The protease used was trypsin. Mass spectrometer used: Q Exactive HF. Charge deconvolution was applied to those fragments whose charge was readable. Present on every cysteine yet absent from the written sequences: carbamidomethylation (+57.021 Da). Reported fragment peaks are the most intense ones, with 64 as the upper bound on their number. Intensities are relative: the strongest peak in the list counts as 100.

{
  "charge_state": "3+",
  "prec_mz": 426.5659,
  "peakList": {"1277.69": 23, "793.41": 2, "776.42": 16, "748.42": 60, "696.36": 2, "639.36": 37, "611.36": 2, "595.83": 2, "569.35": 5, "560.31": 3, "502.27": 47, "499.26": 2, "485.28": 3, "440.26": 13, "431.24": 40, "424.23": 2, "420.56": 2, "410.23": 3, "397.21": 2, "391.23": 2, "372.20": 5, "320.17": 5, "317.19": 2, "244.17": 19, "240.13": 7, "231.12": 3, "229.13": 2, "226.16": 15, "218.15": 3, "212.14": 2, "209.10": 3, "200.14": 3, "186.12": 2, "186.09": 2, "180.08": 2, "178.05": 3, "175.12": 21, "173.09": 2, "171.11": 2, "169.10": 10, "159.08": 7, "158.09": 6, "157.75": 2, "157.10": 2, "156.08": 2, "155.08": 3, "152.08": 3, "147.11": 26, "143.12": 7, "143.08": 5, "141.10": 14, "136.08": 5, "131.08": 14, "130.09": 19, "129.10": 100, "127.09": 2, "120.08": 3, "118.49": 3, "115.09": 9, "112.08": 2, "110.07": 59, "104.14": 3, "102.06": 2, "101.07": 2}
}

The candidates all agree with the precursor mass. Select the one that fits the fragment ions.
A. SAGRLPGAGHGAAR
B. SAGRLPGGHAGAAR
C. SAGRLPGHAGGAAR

The answer is C, SAGRLPGHAGGAAR. Count the b and y ions that match: 12 for A, 12 for B and 16 for C.

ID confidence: very strong, 99%
Annotation:
110.07 imm. H
115.09 AA-CO internal
127.09 PG-CO internal
131.08 a2
143.08 AA internal
155.08 PG internal
158.09 y1-NH3
159.08 b2
175.12 y1
186.09 AGG internal
209.10 HA internal
229.13 y2-NH3
317.19 y3
320.17 y7^2
372.20 b4
397.21 y9^2
420.56 parent-H2O^3
424.23 b9^2
431.24 y5
485.28 b5
502.27 y6
560.31 y12^2
595.83 y13^2
611.36 a7
639.36 b7
696.36 y8
748.42 a8
776.42 b8
793.41 y9
1277.69 parent